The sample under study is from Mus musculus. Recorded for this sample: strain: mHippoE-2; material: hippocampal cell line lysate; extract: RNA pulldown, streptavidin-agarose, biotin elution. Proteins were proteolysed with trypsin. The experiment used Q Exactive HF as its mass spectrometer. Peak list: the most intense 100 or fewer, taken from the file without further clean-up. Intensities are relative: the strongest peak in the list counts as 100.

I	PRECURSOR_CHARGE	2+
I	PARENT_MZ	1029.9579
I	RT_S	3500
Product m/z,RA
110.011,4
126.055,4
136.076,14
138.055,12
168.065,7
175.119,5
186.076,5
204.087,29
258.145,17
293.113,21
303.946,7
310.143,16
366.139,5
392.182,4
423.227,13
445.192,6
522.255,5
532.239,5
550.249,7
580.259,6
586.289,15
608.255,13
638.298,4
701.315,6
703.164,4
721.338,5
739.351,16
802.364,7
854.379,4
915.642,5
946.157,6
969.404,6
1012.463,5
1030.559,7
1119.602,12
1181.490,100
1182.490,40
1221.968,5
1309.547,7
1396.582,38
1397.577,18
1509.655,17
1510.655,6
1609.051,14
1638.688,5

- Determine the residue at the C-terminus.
  R, that is, arginine.

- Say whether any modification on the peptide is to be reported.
  Yes, carbamidomethylation on C15.

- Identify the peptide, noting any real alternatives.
  - TGVYELSQPDDDQYC(cam)LR, confident, 99%

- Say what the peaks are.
  - immonium Y, 136.076
- y1, 175.119
- b3, 258.145
- YE internal, 293.113
- VYE internal, 392.182
- a5, 522.255
- b5-H2O, 532.239
- b5, 550.249
- y5, 739.351
- y6, 854.379
- y7, 969.404
- y9, 1181.490
- y9 iso1, 1182.490
- y10, 1309.547
- y11, 1396.582
- y11 iso1, 1397.577
- y12, 1509.655
- y12 iso1, 1510.655
- y13, 1638.688

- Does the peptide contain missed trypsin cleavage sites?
  The peptide contains none.

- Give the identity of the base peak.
  Identity of m/z 1181.490: y9 - the last 9 residues (PDDDQYCLR), charge 1+.

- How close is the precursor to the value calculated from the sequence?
  Error +0.6 ppm vs. calculated m/z 1029.9573.